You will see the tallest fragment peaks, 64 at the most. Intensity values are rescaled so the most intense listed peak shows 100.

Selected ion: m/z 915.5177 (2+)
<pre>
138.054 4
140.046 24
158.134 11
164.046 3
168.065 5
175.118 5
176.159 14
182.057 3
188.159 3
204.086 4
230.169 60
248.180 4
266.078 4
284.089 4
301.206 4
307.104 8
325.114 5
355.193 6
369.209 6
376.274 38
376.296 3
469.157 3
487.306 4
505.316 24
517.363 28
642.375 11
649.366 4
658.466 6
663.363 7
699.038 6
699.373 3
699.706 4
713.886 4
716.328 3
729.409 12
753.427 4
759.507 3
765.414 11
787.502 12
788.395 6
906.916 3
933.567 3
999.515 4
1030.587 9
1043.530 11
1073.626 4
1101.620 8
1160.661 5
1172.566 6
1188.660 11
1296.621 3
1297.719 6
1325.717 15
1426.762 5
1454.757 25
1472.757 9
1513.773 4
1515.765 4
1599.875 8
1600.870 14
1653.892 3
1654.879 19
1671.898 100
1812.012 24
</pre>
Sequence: [TMT6plex]-AK[TMT6plex]EENASHEK[TMT6plex]
Confidence: firm
Modified residues: a TMT 6/10/11-plex tag on the N-terminus, a TMT 6/10/11-plex tag on K2 and a TMT 6/10/11-plex tag on K10; Chemical formula: C70[13C]12H135N18[15N]3O25; Calculated mass: 1829.0252 Da; Precursor mass error: -2.4 ppm; Explained intensity: 44%; Backbone bonds with an ion: 8 of 9; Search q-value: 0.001; Neutral mass: 1829.021 Da
Peaks accounted for:
<pre>
138.054 4 unknown
140.046 24 unknown
158.134 11 unknown
164.046 3 unknown
168.065 5 unknown
175.118 5 unknown
176.159 14 unknown
182.057 3 unknown
188.159 3 unknown
204.086 4 unknown
230.169 60 tag ion
248.180 4 unknown
266.078 4 unknown
284.089 4 unknown
301.206 4 b1
307.104 8 unknown
325.114 5 unknown
355.193 6 unknown
369.209 6 unknown
376.274 38 y1
376.296 3 unknown
469.157 3 unknown
487.306 4 y2-H2O
505.316 24 y2
517.363 28 unknown
642.375 11 y3
649.366 4 unknown
658.466 6 b2
663.363 7 b8++
699.038 6 unknown
699.373 3 unknown
699.706 4 unknown
713.886 4 unknown
716.328 3 unknown
729.409 12 y4
753.427 4 unknown
759.507 3 a3
765.414 11 y9++
787.502 12 b3
788.395 6 unknown
906.916 3 unknown
933.567 3 unknown
999.515 4 unknown
1030.587 9 b5
1043.530 11 y7
1073.626 4 a6
1101.620 8 b6
1160.661 5 a7
1172.566 6 y8
1188.660 11 b7
1296.621 3 unknown
1297.719 6 a8
1325.717 15 b8
1426.762 5 a9
1454.757 25 b9
1472.757 9 unknown
1513.773 4 unknown
1515.765 4 unknown
1599.875 8 unknown
1600.870 14 unknown
1653.892 3 unknown
1654.879 19 unknown
1671.898 100 unknown
1812.012 24 unknown
</pre>

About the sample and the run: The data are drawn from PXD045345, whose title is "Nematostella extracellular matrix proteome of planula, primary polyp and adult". Sample: Nematostella vectensis. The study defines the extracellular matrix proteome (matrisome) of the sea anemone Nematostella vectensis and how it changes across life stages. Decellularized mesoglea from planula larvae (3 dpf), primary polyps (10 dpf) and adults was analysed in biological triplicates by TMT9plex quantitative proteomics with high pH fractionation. Conditions of this sample: material: decellularized mesoglea (extracellular matrix). Proteins were proteolysed with trypsin. Mass spectrometer: Q Exactive.